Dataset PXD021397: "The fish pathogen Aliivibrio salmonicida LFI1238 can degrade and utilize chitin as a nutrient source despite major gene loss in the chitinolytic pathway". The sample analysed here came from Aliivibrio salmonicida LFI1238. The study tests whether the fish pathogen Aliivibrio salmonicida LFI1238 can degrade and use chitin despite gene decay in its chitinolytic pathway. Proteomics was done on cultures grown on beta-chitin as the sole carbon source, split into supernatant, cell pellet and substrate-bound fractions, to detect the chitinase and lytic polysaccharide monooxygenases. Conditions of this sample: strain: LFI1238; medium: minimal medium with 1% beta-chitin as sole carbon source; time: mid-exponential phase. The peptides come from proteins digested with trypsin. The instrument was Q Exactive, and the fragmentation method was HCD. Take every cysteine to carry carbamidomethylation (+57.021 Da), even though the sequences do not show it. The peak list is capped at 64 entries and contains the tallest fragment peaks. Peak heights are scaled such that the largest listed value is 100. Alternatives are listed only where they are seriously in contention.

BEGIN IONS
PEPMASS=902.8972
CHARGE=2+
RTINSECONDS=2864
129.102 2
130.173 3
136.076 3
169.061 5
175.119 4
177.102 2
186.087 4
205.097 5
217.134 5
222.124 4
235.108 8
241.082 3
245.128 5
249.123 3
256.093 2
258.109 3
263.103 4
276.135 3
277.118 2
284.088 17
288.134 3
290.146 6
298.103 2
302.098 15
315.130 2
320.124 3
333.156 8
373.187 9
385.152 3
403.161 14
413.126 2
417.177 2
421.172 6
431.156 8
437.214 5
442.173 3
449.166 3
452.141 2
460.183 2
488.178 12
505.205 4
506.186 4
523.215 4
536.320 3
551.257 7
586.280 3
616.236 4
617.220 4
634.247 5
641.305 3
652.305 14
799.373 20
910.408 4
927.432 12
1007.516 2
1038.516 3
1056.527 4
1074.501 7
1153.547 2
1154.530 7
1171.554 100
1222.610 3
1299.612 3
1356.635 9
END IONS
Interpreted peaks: 290.146 -> y2 +RD, 437.214 -> y3 +F, 551.257 -> y4 +N, 652.305 -> y5 +T, 799.373 -> y6 +F, 927.432 -> y7 +Q, 1074.501 -> y8 +F, 1171.554 -> y9 +P, 586.280 -> y9^2, 1299.612 -> y10 +Q, 1356.635 -> y11 +G, 302.098 -> b3 +EGD, 449.166 -> b4 +F, 506.186 -> b5 +G, 634.247 -> b6 +Q, 910.408 -> y7-NH3, 1153.547 -> y9-H2O, 1154.530 -> y9-NH3, 641.305 -> y10-H2O^2, 169.061 -> b2-H2O, 284.088 -> b3-H2O, 431.156 -> b4-H2O, 488.178 -> b5-H2O, 616.236 -> b6-H2O, 617.220 -> b6-NH3, 421.172 -> a4, 177.102 -> int FG-CO, 186.087 -> int GQ, 205.097 -> int FG, 217.134 -> int PF-CO, 235.108 -> int DF-CO, 245.128 -> int PF, 249.123 -> int FT, 263.103 -> int DF, 276.135 -> int FQ, 320.124 -> int GDF, 333.156 -> int FGQ, 373.187 -> int QPF
Call: EGDFGQPFQFTNFRD
Match confidence: 99%
Modified residues: none
Precursor error: -3.0 ppm
Share of listed intensity explained: 80%
Backbone bonds with an ion: 11 of 14
Protein: Nucleotide-binding protein VSAL_I1728 (VSAL_I1728, B6EN03)
Stretches of unproven order: E1-D3, R14-D15